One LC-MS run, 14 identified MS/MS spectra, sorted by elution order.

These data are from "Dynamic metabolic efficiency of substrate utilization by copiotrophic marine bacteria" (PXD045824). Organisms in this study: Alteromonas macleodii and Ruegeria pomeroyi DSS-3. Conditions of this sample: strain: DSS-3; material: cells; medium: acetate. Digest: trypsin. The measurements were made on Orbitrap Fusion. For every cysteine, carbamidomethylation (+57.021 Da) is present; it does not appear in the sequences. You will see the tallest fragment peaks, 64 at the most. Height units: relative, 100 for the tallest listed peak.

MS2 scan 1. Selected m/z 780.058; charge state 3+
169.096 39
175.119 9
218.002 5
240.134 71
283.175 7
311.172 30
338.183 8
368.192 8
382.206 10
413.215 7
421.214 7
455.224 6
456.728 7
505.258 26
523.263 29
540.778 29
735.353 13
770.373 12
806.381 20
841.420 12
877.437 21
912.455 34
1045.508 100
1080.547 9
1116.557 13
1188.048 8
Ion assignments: 735.353 -> y7, 877.437 -> y9, 1045.508 -> y11, 523.263 -> y11(2+), 1116.557 -> y12, 770.373 -> b10, 841.420 -> b11, 912.455 -> b12, 1080.547 -> b14, 169.096 -> internal AP, 240.134 -> internal AAP, 311.172 -> internal AAAP, 368.192 -> internal PAAAG, 382.206 -> internal PAAAA, 455.224 -> internal PAAAGS
Assignment: AATGQAAAGAAAPAAAAPAAAGSDDLTK
Probability: 90%
Not ruled out: n/a
Formula: C97H160N30O37
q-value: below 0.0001

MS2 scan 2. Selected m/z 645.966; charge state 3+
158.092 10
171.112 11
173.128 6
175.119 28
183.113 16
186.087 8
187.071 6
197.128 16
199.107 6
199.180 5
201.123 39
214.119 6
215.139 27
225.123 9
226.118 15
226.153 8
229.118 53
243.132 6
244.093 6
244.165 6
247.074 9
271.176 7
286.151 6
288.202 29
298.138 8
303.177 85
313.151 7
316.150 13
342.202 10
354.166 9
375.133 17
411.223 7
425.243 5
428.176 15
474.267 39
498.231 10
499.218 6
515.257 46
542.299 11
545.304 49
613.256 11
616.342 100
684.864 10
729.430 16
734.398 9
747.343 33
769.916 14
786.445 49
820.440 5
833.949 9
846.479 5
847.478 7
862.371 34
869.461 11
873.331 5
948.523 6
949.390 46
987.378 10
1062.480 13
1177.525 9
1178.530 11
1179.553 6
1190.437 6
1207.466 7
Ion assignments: 175.119 -> y1, 288.202 -> y2, 474.267 -> y4, 545.304 -> y5, 616.342 -> y6, 729.430 -> y7, 786.445 -> y8, 247.074 -> b2, 375.133 -> b3, 873.331 -> b8, 987.378 -> b9, 1207.466 -> b11, 158.092 -> y1-17, 271.176 -> y2-17, 1190.437 -> b11-17, 313.151 -> internal PQS, 428.176 -> internal PQSD, 613.256 -> internal PQSDAN
Assignment: MDQPQSDANYGIAAGELR
Probability: 99%
Not ruled out: n/a
Formula: C80H126N24O30S
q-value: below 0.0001

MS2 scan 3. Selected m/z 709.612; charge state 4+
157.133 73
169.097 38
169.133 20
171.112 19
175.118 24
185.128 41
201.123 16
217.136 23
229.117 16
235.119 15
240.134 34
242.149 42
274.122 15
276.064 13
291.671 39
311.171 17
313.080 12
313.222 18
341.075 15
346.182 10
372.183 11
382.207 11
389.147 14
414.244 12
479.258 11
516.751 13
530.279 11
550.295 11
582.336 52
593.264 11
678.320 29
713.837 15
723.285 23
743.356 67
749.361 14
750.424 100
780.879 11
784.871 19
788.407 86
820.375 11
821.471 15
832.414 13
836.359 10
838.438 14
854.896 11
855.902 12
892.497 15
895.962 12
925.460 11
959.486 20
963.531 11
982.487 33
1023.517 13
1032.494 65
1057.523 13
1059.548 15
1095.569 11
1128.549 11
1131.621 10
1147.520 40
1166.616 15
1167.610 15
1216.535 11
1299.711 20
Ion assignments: 175.118 -> y1, 346.182 -> y7(2+), 788.407 -> y8, 925.460 -> y9, 982.487 -> y10, 1095.569 -> y11, 1166.616 -> y12, 838.438 -> y18(2+), 832.414 -> y26(3+), 185.128 -> b2, 242.149 -> b3, 743.356 -> b16(2+), 157.133 -> a2, 311.171 -> internal VNP, 1167.610 -> y12+i
Assignment: ALGVADDAPHVNPNGGAIAIGHPLGMSGAR
Probability: 90%
Not ruled out: n/a
Formula: C121H195N39O38S
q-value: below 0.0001

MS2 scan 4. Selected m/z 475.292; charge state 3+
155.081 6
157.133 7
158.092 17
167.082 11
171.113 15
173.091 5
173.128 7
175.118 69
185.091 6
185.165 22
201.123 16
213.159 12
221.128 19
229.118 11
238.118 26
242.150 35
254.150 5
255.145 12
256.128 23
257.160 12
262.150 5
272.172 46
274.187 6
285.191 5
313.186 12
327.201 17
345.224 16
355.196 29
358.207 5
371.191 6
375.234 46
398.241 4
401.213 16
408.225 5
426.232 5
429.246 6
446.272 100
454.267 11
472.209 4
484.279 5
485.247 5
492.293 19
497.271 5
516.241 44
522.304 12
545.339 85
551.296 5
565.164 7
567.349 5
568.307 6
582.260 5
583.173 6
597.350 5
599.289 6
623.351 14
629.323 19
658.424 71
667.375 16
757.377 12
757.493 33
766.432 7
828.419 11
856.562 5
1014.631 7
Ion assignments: 175.118 -> y1, 274.187 -> y2, 375.234 -> y3, 446.272 -> y4, 545.339 -> y5, 658.424 -> y6, 757.493 -> y7, 856.562 -> y8, 1014.631 -> y10, 242.150 -> b3, 313.186 -> b4, 497.271 -> b6, 568.307 -> b7, 667.375 -> b8, 158.092 -> y1-17, 257.160 -> y2-17, 358.207 -> y3-17, 429.246 -> y4-17, 285.191 -> a4, 155.081 -> internal AT-18, 167.082 -> internal PS-18, 171.113 -> internal GI, 173.091 -> internal AT, 173.128 -> internal TV-28, 185.091 -> internal PS, 185.165 -> internal VL-28, 201.123 -> internal TV, 213.159 -> internal VL, 238.118 -> internal APS-18, 256.128 -> internal APS, 355.196 -> internal PSAV, 454.267 -> internal PSAVV, 567.349 -> internal PSAVVL
Assignment: AGIAPSAVVLVATVR
Probability: 99%
Not ruled out: n/a
Formula: C64H114N18O18
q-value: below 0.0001
Looks chimeric with: AAVELLAGALDEPR (3+), giving 272.172 -> y2, 371.191 -> b4, 401.213 -> y3, 484.279 -> b5, 516.241 -> y4, 629.323 -> y5, 757.377 -> y7, 828.419 -> y8

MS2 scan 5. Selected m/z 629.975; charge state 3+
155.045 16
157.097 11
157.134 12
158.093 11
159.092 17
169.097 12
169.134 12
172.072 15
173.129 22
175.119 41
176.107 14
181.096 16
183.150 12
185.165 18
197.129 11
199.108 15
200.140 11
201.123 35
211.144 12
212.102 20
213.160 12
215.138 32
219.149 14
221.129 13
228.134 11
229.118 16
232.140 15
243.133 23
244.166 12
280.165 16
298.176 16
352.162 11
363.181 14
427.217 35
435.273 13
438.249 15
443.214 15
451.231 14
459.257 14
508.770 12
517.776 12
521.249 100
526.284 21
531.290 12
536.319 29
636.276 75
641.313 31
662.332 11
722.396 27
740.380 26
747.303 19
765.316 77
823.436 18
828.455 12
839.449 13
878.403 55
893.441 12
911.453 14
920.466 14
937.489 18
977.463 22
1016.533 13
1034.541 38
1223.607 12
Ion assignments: 175.119 -> y1, 232.140 -> y2, 363.181 -> y3, 521.249 -> y5, 636.276 -> y6, 765.316 -> y7, 878.403 -> y8, 977.463 -> y9, 172.072 -> b2, 911.453 -> b9, 158.093 -> y1-17, 747.303 -> y7-18, 155.045 -> b2-17, 352.162 -> b4-18, 451.231 -> b5-18, 893.441 -> b9-18, 280.165 -> internal PTV-18, 298.176 -> internal PTV, 427.217 -> internal PTVE, 443.214 -> internal VEVD, 526.284 -> internal PTVEV, 641.313 -> internal PTVEVD
Assignment: GNPTVEVDVVLEDGTMGR
Probability: 99%
Not ruled out: n/a
Formula: C78H130N22O30S
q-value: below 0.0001
Looks chimeric with: TKPLSEVTPNTWTFLR (3+), giving 435.273 -> y3, 536.319 -> y4, 722.396 -> y5, 937.489 -> y7, 1034.541 -> y8

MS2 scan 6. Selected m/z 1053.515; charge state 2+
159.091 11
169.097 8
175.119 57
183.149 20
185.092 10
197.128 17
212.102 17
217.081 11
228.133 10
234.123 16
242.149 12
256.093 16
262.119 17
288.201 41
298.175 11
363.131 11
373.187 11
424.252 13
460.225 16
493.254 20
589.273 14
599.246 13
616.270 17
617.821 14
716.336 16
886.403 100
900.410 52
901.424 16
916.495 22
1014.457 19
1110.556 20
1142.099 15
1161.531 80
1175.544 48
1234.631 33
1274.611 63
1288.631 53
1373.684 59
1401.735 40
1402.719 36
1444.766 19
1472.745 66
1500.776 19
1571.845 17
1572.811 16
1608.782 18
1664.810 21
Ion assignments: 175.119 -> y1, 460.225 -> y6, 589.273 -> y7, 886.403 -> y10, 1014.457 -> y11, 1161.531 -> y12, 1274.611 -> y13, 1373.684 -> y14, 1472.745 -> y15, 1571.845 -> y16, 262.119 -> b2, 616.270 -> b6-18, 716.336 -> b7-17, 234.123 -> a2, 169.097 -> internal PA, 373.187 -> internal FQP
Assignment: NFDGTVVVIFQPAEEGGGGGR
Probability: 99%
Not ruled out: n/a
Formula: C92H140N26O31
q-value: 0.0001

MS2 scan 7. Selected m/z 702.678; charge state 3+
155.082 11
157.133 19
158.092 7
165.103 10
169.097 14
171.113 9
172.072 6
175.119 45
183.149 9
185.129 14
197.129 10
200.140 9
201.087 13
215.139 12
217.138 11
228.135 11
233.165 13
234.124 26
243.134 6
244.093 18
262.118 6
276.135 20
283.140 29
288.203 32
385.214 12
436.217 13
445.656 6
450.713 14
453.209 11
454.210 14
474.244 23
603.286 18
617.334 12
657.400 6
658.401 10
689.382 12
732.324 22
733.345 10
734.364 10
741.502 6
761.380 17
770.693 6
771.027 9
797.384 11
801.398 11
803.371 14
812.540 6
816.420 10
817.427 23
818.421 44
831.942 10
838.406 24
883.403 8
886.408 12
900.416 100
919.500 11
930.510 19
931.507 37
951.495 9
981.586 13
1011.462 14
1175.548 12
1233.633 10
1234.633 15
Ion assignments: 175.119 -> y1, 474.244 -> y6, 603.286 -> y7, 732.324 -> y8, 803.371 -> y9, 900.416 -> y10, 450.713 -> y10(2+), 1175.548 -> y12, 262.118 -> b2, 158.092 -> y1-17, 883.403 -> y10-17, 1011.462 -> y11-17, 234.124 -> a2, 244.093 -> internal EGG
Assignment: NFDGTAVLIFQPAEEGGAGGR
Probability: 90%
Not ruled out: n/a
Formula: C92H140N26O31
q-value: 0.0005

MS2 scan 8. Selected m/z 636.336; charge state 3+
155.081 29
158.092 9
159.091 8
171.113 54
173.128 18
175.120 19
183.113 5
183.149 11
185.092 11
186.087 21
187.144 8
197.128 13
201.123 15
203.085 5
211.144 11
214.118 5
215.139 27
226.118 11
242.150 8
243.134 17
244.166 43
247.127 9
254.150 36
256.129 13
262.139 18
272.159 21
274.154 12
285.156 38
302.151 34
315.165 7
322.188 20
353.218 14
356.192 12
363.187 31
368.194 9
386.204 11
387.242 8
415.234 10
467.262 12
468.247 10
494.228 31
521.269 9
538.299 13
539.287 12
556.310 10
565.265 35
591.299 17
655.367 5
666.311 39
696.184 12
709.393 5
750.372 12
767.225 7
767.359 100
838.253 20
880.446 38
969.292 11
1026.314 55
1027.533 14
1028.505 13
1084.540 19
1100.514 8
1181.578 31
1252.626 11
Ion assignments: 262.139 -> y2, 363.187 -> y3, 494.228 -> y4, 565.265 -> y5, 666.311 -> y6, 767.359 -> y7, 880.446 -> y8, 1084.540 -> y10, 1181.578 -> y11, 591.299 -> y11(2+), 1252.626 -> y12, 171.113 -> b2, 272.159 -> b3, 556.310 -> b6, 655.367 -> b7, 254.150 -> b3-18, 353.218 -> b4-18, 467.262 -> b5-18, 468.247 -> b5-17, 538.299 -> b6-18, 539.287 -> b6-17, 709.393 -> b8-17, 244.166 -> a3, 155.081 -> internal PG, 158.092 -> internal NA-28, 173.128 -> internal TV-28, 183.113 -> internal TV-18, 186.087 -> internal NA, 187.144 -> internal IT-28, 197.128 -> internal IT-18, 201.123 -> internal TV, 203.085 -> internal AM, 214.118 -> internal VN, 215.139 -> internal IT, 226.118 -> internal APG, 242.150 -> internal AVA, 285.156 -> internal VNA, 302.151 -> internal PGF, 315.165 -> internal TVN, 356.192 -> internal NAVA, 386.204 -> internal TVNA, 415.234 -> internal PGFI
Assignment: GITVNAVAPGFITTAMTDK
Probability: 99%
Not ruled out: n/a
Formula: C84H139N21O27S
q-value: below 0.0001

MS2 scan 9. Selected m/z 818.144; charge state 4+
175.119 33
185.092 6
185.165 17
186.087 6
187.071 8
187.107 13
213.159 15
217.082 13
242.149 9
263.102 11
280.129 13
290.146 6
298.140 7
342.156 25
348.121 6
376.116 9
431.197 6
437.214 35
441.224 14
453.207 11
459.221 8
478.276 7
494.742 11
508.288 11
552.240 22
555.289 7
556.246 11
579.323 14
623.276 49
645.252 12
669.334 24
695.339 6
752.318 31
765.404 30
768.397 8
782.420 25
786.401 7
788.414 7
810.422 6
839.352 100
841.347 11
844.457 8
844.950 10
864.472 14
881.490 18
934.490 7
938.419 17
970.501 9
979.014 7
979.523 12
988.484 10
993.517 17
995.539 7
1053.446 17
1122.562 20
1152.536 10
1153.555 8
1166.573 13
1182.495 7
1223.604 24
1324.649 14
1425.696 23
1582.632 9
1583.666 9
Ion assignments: 175.119 -> y1, 290.146 -> y2, 437.214 -> y3, 552.240 -> y4, 623.276 -> y5, 752.318 -> y6, 839.352 -> y7, 938.419 -> y8, 1053.446 -> y9, 1182.495 -> y10, 342.156 -> b3, 441.224 -> b4, 556.246 -> b5, 669.334 -> b6, 782.420 -> b7, 881.490 -> b8, 995.539 -> b9, 555.289 -> b10(2+), 844.457 -> b16(2+), 979.014 -> b19(2+), 1166.573 -> b22(2+), 934.490 -> b18-18(2+), 970.501 -> b19-17(2+), 185.165 -> internal LV-28, 186.087 -> internal NA, 187.071 -> internal AD, 187.107 -> internal VS, 213.159 -> internal LV, 217.082 -> internal SE, 263.102 -> internal DF, 376.116 -> internal MED, 645.252 -> internal PTAMED, 979.523 -> b19(2+)+i
Assignment: FGHVDILVNNAGVTHLPTAMEDVSEADFDR
Probability: 99%
Not ruled out: n/a
Formula: C142H217N39O48S
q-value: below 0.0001

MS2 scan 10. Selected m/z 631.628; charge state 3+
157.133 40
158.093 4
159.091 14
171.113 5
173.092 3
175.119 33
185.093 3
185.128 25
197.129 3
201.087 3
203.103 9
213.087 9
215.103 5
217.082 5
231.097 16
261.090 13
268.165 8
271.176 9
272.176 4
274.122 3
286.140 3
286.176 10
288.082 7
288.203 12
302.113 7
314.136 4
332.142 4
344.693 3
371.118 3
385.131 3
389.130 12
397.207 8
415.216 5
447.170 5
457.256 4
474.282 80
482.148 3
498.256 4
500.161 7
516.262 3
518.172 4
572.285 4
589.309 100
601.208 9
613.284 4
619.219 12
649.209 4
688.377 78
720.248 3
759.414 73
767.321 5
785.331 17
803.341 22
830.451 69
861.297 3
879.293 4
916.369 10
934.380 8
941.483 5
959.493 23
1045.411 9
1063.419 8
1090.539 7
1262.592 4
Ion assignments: 175.119 -> y1, 288.203 -> y2, 474.282 -> y3, 589.309 -> y4, 688.377 -> y5, 344.693 -> y5(2+), 759.414 -> y6, 830.451 -> y7, 959.493 -> y8, 1090.539 -> y9, 1262.592 -> y11, 185.128 -> b2, 286.176 -> b3, 415.216 -> b4, 516.262 -> b5, 803.341 -> b8, 934.380 -> b9, 1063.419 -> b10, 158.093 -> y1-17, 271.176 -> y2-17, 457.256 -> y3-17, 572.285 -> y4-17, 941.483 -> y8-18, 268.165 -> b3-18, 397.207 -> b4-18, 498.256 -> b5-18, 613.284 -> b6-18, 785.331 -> b8-18, 916.369 -> b9-18, 1045.411 -> b10-18, 157.133 -> a2, 171.113 -> internal AV, 173.092 -> internal EA-28, 201.087 -> internal EA, 203.103 -> internal TE-28, 213.087 -> internal TE-18, 215.103 -> internal VD, 217.082 -> internal TD, 231.097 -> internal TE, 261.090 -> internal ME, 286.140 -> internal AVD, 288.082 -> internal DGD, 302.113 -> internal DW, 314.136 -> internal TET-18, 332.142 -> internal TET, 389.130 -> internal TDGD, 447.170 -> internal TETD, 159.091 -> imm. W
Assignment: ALTETDGDMEAAVDWLR
Probability: 99%
Not ruled out: n/a
Formula: C80H125N21O30S
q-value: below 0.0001

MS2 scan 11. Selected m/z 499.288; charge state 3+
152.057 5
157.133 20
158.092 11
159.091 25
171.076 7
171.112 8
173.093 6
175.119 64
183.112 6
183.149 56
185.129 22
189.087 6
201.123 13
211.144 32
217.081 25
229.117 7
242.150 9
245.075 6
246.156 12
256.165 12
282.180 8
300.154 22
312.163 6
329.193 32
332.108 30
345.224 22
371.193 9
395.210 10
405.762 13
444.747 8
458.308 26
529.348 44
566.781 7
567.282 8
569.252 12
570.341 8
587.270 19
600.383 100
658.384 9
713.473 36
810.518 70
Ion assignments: 175.119 -> y1, 246.156 -> y2, 345.224 -> y3, 458.308 -> y4, 529.348 -> y5, 600.383 -> y6, 713.473 -> y7, 810.518 -> y8, 405.762 -> y8(2+), 217.081 -> b2, 332.108 -> b3, 587.270 -> b6, 158.092 -> y1-17, 569.252 -> b6-18, 189.087 -> a2, 157.133 -> internal LA-28, 171.112 -> internal AV, 183.149 -> internal PL-28, 185.129 -> internal LA, 201.123 -> internal DL-28, 211.144 -> internal PL, 229.117 -> internal DL, 242.150 -> internal AAV, 256.165 -> internal LAA, 282.180 -> internal PLA, 300.154 -> internal DLA, 371.193 -> internal DLAA
Assignment: TDDLAAVPLAALVAR
Probability: 99%
Not ruled out: n/a
Formula: C66H114N18O21
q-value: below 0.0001

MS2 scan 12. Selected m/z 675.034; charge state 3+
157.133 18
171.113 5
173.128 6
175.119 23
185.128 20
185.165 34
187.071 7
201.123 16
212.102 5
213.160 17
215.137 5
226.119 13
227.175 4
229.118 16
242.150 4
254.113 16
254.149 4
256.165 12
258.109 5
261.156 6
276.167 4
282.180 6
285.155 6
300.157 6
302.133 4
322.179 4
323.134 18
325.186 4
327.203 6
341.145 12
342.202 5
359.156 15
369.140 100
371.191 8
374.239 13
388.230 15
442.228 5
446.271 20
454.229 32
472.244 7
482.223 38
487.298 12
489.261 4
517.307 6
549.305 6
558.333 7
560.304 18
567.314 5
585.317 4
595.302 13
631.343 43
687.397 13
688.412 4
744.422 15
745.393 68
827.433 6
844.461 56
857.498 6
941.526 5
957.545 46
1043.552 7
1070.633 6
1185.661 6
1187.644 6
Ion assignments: 175.119 -> y1, 276.167 -> y2, 446.271 -> y4, 517.307 -> y5, 745.393 -> y7, 844.461 -> y8, 957.545 -> y9, 1070.633 -> y10, 1185.661 -> y11, 254.113 -> b3, 369.140 -> b4, 482.223 -> b5, 595.302 -> b6, 827.433 -> y8-17, 226.119 -> a3, 341.145 -> a4, 454.229 -> a5, 567.314 -> a6, 171.113 -> internal LG, 185.165 -> internal LV-28, 187.071 -> internal AD, 201.123 -> internal DL-28, 213.160 -> internal LV, 215.137 -> internal IT, 227.175 -> internal LL, 229.118 -> internal DL, 242.150 -> internal AGI, 258.109 -> internal AAD, 300.157 -> internal ADL, 302.133 -> internal SVD, 327.203 -> internal LVN, 342.202 -> internal DLL, 359.156 -> internal GSVD, 371.191 -> internal AADL
Assignment: [Gln->pyro-Glu]-QAADLLGSVDILVNNAGITR
Probability: 99%
Not ruled out: n/a
Formula: C87H147N25O30
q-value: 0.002

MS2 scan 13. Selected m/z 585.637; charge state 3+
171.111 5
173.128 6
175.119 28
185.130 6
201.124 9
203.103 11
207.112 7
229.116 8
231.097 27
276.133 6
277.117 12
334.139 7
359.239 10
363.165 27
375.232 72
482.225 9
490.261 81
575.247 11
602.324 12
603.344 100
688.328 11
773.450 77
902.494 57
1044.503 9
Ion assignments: 175.119 -> y1, 375.232 -> y3, 490.261 -> y4, 603.344 -> y5, 773.450 -> y7, 902.494 -> y8, 231.097 -> b2, 575.247 -> b5-18, 688.328 -> b6-18, 203.103 -> a2, 171.111 -> internal GL, 173.128 -> internal SL-28, 201.124 -> internal SL, 229.116 -> internal LD, 276.133 -> internal FQ, 277.117 -> internal FE, 334.139 -> internal FEG, 363.165 -> internal SFQ
Assignment: TESFQLFEGLLDSLR
Probability: 99%
Not ruled out: n/a
Formula: C79H123N19O26
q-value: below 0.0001

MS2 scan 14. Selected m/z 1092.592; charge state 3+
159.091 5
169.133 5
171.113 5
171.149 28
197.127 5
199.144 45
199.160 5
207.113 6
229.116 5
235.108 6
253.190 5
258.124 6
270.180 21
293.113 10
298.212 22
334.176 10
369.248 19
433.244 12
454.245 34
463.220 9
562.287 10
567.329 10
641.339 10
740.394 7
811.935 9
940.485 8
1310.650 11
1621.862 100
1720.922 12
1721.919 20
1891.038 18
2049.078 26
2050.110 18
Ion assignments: 641.339 -> y5, 740.394 -> y6, 940.485 -> y8, 1310.650 -> y11, 1621.862 -> y14, 1720.922 -> y15, 1891.038 -> y17, 2049.078 -> y19, 199.144 -> b2, 298.212 -> b3, 369.248 -> b4, 171.149 -> a2, 169.133 -> internal PV-28, 171.113 -> internal VA, 197.127 -> internal PV, 207.113 -> internal AY-28, 229.116 -> internal EV, 235.108 -> internal AY, 258.124 -> internal WA, 270.180 -> internal VVA, 293.113 -> internal YE, 334.176 -> internal VAY, 433.244 -> internal VVAY, 454.245 -> internal PVWA, 463.220 -> internal VAYE, 567.329 -> internal PVWAI, 159.091 -> imm. W, 1721.919 -> y15+i
Assignment: VVVAYEPVWAIGTGLVPTLEQIAEVHDTLR
Probability: 90%
Not ruled out: n/a
Formula: C151H239N37O44
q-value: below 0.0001